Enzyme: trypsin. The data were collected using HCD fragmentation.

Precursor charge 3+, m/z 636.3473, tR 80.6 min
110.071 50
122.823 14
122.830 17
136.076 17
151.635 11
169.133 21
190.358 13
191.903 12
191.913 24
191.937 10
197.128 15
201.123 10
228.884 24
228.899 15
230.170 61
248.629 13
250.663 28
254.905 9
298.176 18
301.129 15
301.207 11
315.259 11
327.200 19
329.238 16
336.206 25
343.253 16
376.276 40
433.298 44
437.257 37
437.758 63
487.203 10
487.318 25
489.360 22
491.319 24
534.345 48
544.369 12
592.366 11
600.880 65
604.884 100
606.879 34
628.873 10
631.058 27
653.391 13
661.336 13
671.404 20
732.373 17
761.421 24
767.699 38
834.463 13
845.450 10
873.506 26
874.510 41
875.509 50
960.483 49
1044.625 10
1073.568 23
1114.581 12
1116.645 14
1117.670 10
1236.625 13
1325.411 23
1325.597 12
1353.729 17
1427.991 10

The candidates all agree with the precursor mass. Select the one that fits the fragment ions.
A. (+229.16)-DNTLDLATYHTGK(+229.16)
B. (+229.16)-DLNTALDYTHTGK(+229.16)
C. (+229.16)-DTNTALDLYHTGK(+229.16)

C

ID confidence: confident, 99%
Peak annotations: imm(H) (110.071) | imm(Y) (136.076) | cleaved tag (230.170) | y(4)-H2O(2+) (327.200) | y(4)(2+) (336.206) | y(1) (376.276) | y(2) (433.298) | y(3) (534.345) | y(4)-H2O (653.391) | b(4) (661.336) | y(4) (671.404) | b(5) (732.373) | y(5) (834.463) | b(6) (845.450) | b(7) (960.483) | b(8) (1073.568) | b(9) (1236.625)